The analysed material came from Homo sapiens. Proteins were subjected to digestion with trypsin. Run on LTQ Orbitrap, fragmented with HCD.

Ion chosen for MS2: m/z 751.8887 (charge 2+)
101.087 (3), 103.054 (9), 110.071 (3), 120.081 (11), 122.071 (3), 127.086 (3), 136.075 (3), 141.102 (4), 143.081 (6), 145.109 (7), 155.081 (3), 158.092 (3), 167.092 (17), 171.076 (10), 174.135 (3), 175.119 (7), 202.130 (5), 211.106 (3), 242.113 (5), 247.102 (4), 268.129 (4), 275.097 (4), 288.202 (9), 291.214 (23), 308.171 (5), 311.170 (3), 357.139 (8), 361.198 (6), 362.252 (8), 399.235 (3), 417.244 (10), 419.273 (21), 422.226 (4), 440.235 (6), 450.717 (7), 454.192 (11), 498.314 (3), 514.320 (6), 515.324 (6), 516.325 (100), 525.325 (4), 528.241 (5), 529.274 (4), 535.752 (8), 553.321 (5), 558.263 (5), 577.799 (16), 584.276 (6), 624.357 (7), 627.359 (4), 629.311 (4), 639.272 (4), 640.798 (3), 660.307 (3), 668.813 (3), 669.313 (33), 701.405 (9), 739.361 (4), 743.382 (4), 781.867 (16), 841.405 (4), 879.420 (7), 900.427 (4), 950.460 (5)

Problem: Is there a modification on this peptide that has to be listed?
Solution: Yes. Mods: an iTRAQ 4-plex tag on the N-terminus and carbamidomethylation on H2.

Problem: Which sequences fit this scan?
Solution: (+144.10)-TH(+57.02)LAPYSDELR - probable, 90%

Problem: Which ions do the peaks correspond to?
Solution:
110.071: H immonium
136.075: Y immonium
145.109: whole tag
158.092: y1-NH3
175.119: y1
288.202: y2
399.235: y3-H2O
417.244: y3
422.226: b2-H2O
440.235: b2
525.325: a3
553.321: b3
624.357: b4
629.311: y10^2+
743.382: parent-NH3^2+
879.420: y7
950.460: y8

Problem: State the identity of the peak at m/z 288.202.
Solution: The ion observed at m/z 288.202 is y2. It represents the last 2 residues (LR), charge 1+.